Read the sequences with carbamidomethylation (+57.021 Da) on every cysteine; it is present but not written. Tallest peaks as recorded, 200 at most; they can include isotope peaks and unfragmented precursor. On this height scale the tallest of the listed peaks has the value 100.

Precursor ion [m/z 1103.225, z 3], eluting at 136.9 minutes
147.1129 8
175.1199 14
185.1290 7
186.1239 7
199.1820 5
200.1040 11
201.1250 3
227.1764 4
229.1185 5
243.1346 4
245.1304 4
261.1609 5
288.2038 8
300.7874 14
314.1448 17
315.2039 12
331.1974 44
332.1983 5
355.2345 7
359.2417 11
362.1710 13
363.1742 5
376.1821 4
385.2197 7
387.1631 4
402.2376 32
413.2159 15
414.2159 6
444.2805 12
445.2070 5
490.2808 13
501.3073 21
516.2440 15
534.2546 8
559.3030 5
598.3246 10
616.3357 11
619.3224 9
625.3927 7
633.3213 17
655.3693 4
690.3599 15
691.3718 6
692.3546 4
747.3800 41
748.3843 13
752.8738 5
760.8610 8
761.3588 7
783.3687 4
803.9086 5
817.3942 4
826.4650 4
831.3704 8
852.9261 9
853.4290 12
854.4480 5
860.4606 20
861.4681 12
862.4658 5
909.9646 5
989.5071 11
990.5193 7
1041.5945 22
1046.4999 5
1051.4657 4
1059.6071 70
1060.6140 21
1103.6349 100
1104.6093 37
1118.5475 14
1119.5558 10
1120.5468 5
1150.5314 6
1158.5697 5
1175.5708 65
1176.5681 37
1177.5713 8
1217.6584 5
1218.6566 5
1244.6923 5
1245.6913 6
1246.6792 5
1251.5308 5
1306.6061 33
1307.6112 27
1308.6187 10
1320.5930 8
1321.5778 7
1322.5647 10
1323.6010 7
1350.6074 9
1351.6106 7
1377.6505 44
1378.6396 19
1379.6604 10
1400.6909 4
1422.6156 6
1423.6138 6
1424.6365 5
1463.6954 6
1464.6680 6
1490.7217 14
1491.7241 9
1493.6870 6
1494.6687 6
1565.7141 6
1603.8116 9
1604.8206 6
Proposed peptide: EAPADM[+15.9949]GAHQGVAVLGIALIAMGEEIGAEMALR (almost certain, 99%)
PTMs: oxidation on M6
Calculated monoisotopic mass: 3306.6411 Da
Explained intensity: 40%
Cleavages seen: 20 of 32
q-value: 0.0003
Source protein: 26S proteasome non-ATPase regulatory subunit 2 (Psmd2, Q4FZT9)
Position in protein: 641-673
Stretches of unproven order: E1-A13
Peak labels:
175.1199 → y1
288.2038 → y2
355.2345 → int LGIA
359.2417 → y3
490.2808 → y4
619.3224 → y5
690.3599 → y6
747.3800 → y7
748.3843 → y7 iso1
760.8610 → b16²⁺
761.3588 → b16²⁺ iso1
817.3942 → b17²⁺
852.9261 → b18²⁺
853.4290 → b18²⁺ iso1
860.4606 → y8
861.4681 → y8 iso1
862.4658 → y8 iso2
989.5071 → y9
990.5193 → y9 iso1
1118.5475 → y10
1119.5558 → y10 iso1
1175.5708 → y11
1176.5681 → y11 iso1
1177.5713 → y11 iso2
1251.5308 → b13
1306.6061 → y12
1307.6112 → y12 iso1
1308.6187 → y12 iso2
1350.6074 → b14
1351.6106 → b14 iso1
1377.6505 → y13
1400.6909 → b29-H2O²⁺
1463.6954 → b15
1490.7217 → y14
1491.7241 → y14 iso1
1603.8116 → y15
1604.8206 → y15 iso1

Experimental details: The material is from Rattus norvegicus. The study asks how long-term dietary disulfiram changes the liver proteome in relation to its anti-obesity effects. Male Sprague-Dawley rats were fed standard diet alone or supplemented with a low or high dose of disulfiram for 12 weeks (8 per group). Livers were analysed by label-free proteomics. Sample details: strain: Sprague-Dawley; material: liver; treatment: disulfiram; dose: 100 mg/kg body weight; medium: standard diet; time: 12 weeks. The proteins underwent trypsin digestion. Instrument = Q Exactive; fragmentation = HCD.